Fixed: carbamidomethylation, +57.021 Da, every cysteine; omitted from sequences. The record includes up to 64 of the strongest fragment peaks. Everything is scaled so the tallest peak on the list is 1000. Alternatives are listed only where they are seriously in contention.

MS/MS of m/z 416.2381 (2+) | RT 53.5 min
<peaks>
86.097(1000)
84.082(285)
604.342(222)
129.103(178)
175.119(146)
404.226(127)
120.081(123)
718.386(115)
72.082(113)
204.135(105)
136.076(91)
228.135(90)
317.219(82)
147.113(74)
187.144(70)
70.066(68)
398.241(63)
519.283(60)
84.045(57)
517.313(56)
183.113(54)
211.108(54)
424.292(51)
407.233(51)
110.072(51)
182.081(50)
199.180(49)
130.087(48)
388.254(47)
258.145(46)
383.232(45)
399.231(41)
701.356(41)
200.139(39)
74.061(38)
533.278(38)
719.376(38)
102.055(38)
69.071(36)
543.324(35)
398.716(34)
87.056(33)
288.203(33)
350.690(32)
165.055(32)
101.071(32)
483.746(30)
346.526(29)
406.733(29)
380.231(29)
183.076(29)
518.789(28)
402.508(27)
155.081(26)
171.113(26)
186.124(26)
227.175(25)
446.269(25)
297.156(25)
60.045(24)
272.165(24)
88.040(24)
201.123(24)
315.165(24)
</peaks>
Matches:
  INSLTQR | high, 95%
Mass error: +0.8 ppm; Intensity explained: 49%; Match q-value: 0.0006
Marked peaks:
| m/z | ion |
|---|---|
| 175.119 | y1+ |
| 404.226 | y3+ |
| 517.313 | y4+ |
| 604.342 | y5+ |
| 718.386 | y6+ |
| 228.135 | b2+ |
| 315.165 | b3+ |
| 701.356 | y6-NH3+ |
| 350.690 | y6-H2O++ |
| 211.108 | b2-NH3+ |
| 297.156 | b3-H2O+ |
| 200.139 | a2+ |
| 407.233 | precursor-H2O++ |
| 183.113 | internal-SL-H2O |
| 201.123 | internal-SL |
| 60.045 | imm(S) |
| 74.061 | imm(T) |
| 84.045 | imm(Q-NH3) |
| 86.097 | imm(L/I) |
| 87.056 | imm(N) |
| 101.071 | imm(Q) |

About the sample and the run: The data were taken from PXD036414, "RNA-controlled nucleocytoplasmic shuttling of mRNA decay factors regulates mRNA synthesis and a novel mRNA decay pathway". The material is from Saccharomyces cerevisiae. Conditions of this sample: treatment: anti-FLAG pull-down (bait Xrn1-FLAG); extract: SDS-PAGE in-gel tryptic digest. The peptides come from proteins digested with trypsin. Peptides were fragmented with HCD and the spectra were recorded on Q Exactive.